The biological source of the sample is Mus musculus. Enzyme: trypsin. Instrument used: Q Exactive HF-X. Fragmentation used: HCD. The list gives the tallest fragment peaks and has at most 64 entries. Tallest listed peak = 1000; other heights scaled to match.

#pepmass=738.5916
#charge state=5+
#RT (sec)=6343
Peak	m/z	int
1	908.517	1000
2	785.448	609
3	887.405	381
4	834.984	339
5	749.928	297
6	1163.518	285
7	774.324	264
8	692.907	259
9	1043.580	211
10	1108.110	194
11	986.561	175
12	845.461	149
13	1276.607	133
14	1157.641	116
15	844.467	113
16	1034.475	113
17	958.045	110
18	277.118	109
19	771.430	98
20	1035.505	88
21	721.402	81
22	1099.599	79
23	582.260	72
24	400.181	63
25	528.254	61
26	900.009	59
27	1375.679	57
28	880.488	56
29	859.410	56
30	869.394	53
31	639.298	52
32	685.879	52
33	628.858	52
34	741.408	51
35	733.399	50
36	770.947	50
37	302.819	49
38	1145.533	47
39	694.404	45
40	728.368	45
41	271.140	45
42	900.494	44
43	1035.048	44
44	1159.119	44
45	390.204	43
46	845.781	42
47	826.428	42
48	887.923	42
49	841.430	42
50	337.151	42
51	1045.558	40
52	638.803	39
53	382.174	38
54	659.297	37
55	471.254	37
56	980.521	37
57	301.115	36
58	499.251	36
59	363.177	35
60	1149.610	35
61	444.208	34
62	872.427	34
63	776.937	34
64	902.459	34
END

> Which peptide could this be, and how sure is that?
GHSVFMDIFELVVENGVFVANPLQERTILMRK [almost certain, 99%]

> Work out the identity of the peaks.
y11^2 692.907; y12^2 749.928; y13^2 785.448; y14^2 834.984; y15^2 908.517; y16^2 958.045; y17^2 986.561; y18^2 1043.580; y19^2 1108.110; y20^2 1157.641; b5 528.254; b6 659.297; b7 774.324; b8 887.405; b8^2 444.208; b9 1034.475; b10 1163.518; b10^2 582.260; b11 1276.607; b11^2 638.803; b12 1375.679; b15^2 859.410; b16^2 887.923; y12-NH3^2 741.408; y13-NH3^2 776.937; y15-NH3^2 900.009; y19-NH3^2 1099.599; b4-H2O 363.177; b8-H2O 869.394; int. NGV 271.140; int. FE 277.118; int. ENG 301.115; int. IFE 390.204; int. VENG 400.181